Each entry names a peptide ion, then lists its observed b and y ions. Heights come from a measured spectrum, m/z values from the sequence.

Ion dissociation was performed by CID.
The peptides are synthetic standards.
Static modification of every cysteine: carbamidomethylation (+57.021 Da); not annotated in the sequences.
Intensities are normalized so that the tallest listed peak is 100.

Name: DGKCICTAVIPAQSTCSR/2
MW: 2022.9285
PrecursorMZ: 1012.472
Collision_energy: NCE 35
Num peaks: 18
461.181 2 b4
574.265 4 b5
610.261 3 y5
734.296 3 b6
738.320 2 y6
809.357 2 y7
835.344 2 b7
906.381 100 b8
926.447 3 y16(2+)
954.958 20 y17(2+)
1019.494 19 y9
1118.533 42 b10
1189.599 8 y11
1290.647 7 y12
1414.682 1 b13
1450.678 9 y13
1563.762 3 y14
1723.792 2 y15

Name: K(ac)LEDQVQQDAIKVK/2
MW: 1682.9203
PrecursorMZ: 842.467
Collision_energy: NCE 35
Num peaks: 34
246.181 7 y2
284.197 30 b2
374.276 44 y3
401.245 1 y7(2+)
413.239 29 b3
465.274 5 y8(2+)
487.360 9 y4
514.809 16 y9(2+)
528.266 46 b4
558.397 49 y5
563.772 5 b9(2+)
578.838 22 y10(2+)
599.291 6 b10(2+)
636.351 10 y11(2+)
656.325 40 b5
673.424 35 y6
700.873 25 y12(2+)
719.880 11 b12(2+)
755.393 64 b6
757.415 65 y13(2+)
769.415 17 b13(2+)
801.483 39 y7
883.452 23 b7
929.541 80 y8
1011.511 10 b8
1028.610 68 y9
1126.537 44 b9
1156.668 100 y10
1197.575 17 b10
1271.695 70 y11
1310.659 64 b11
1400.738 45 y12
1438.754 8 b12
1537.822 32 b13

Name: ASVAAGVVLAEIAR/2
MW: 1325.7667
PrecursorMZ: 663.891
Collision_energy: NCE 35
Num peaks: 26
246.156 13 y2
258.145 5 b3
329.182 6 b4
359.240 19 y3
386.240 2 y7(2+)
400.219 13 b5
457.241 5 b6
488.283 90 y4
499.803 4 y10(2+)
535.322 5 y11(2+)
556.309 29 b7
559.320 90 y5
584.856 12 y12(2+)
628.372 8 y13(2+)
655.377 37 b8
672.404 57 y6
768.461 38 b9
771.472 100 y7
839.499 48 b10
870.541 24 y8
927.562 77 y9
968.541 18 b11
998.599 25 y10
1069.636 11 y11
1081.625 20 b12
1152.662 16 b13

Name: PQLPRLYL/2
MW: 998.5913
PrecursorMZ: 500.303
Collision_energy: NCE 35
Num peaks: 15
226.119 72 b2
295.165 4 y2
296.682 1 b5(2+)
339.203 42 b3
353.224 4 b6(2+)
434.756 52 b7(2+)
436.255 1 b4
451.777 3 y7(2+)
564.350 2 y4
592.357 3 b5
661.403 100 y5
705.441 6 b6
774.487 95 y6
868.504 14 b7
902.546 10 y7

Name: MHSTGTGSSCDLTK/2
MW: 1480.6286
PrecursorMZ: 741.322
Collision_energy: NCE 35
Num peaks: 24
248.160 2 y2
269.107 43 b2
356.139 9 b3
361.245 6 y3
457.186 2 b4
476.271 2 y4
514.208 3 b5
615.255 9 b6
636.302 3 y5
672.277 3 b7
675.801 34 y13(2+)
723.334 100 y6
759.309 3 b8
810.366 7 y7
846.341 1 b9
867.388 21 y8
968.435 12 y9
1006.372 1 b10
1025.457 22 y10
1121.399 8 b11
1126.505 35 y11
1213.536 95 y12
1234.483 7 b12
1335.530 5 b13

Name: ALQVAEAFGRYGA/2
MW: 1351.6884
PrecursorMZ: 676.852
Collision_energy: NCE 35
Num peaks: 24
310.140 16 y3
313.187 4 b3
371.188 1 y7(2+)
412.255 4 b4
466.241 12 y4
483.293 6 b5
520.762 2 y10(2+)
522.285 34 b10(2+)
523.262 32 y5
584.791 9 y11(2+)
603.817 16 b11(2+)
612.335 8 b6
632.328 100 b12(2+)
641.333 18 y12(2+)
670.331 9 y6
683.372 3 b7
741.368 10 y7
830.441 19 b8
870.410 12 y8
887.462 11 b9
941.448 9 y9
1040.516 5 y10
1043.563 57 b10
1206.627 7 b11

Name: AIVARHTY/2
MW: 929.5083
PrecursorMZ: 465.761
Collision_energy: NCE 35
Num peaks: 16
182.081 14 y1
185.128 26 b2
283.129 31 y2
284.197 11 b3
324.701 8 b6(2+)
355.234 3 b4
373.701 100 y6(2+)
375.224 83 b7(2+)
420.188 6 y3
430.243 9 y7(2+)
511.335 9 b5
576.289 13 y4
647.326 45 y5
648.394 56 b6
746.394 75 y6
749.442 5 b7

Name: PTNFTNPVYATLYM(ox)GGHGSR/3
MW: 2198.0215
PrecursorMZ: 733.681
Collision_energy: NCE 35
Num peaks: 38
262.151 2 y2
313.151 5 b3
319.172 6 y3
359.158 1 y7(2+)
440.690 3 y8(2+)
456.231 3 y4
460.219 6 b4
497.232 2 y9(2+)
513.253 4 y5
547.756 7 y10(2+)
561.267 5 b5
570.274 15 y6
583.275 5 y11(2+)
664.806 3 y12(2+)
675.310 15 b6
714.340 5 y13(2+)
717.310 14 y7
762.867 38 y14(2+)
772.362 1 b7
819.888 29 y15(2+)
870.412 58 y16(2+)
871.431 20 b8
880.373 29 y8
940.935 3 b17(2+)
943.946 35 y17(2+)
969.446 8 b18(2+)
993.457 11 y9
1000.968 100 y18(2+)
1012.962 3 b19(2+)
1034.494 3 b9
1051.492 28 y19(2+)
1094.505 8 y10
1105.531 2 b10
1165.542 7 y11
1206.579 4 b11
1319.663 1 b12
1328.605 5 y12
1524.726 1 y14

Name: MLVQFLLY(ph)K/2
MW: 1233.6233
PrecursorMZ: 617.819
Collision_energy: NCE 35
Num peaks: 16
245.132 48 b2
308.659 2 y4(2+)
344.200 39 b3
390.142 64 y2
446.222 5 y6(2+)
472.259 27 b4
495.757 39 y7(2+)
503.227 55 y3
552.299 14 y8(2+)
732.411 22 b6
763.379 71 y5
845.495 28 b7
891.438 33 y6
990.506 100 y7
1088.525 11 b8
1103.590 12 y8

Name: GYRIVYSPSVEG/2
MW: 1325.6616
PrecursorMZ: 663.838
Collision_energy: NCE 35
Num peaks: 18
205.082 3 y2
304.150 2 y3
377.193 7 b3
488.235 41 y5
490.277 4 b4
512.267 2 b9(2+)
561.801 17 b10(2+)
575.267 37 y6
589.346 27 b5
626.322 100 b11(2+)
635.327 40 y11(2+)
738.330 15 y7
752.409 53 b6
837.399 2 y8
839.441 55 b7
950.483 6 y9
1023.526 7 b9
1122.594 46 b10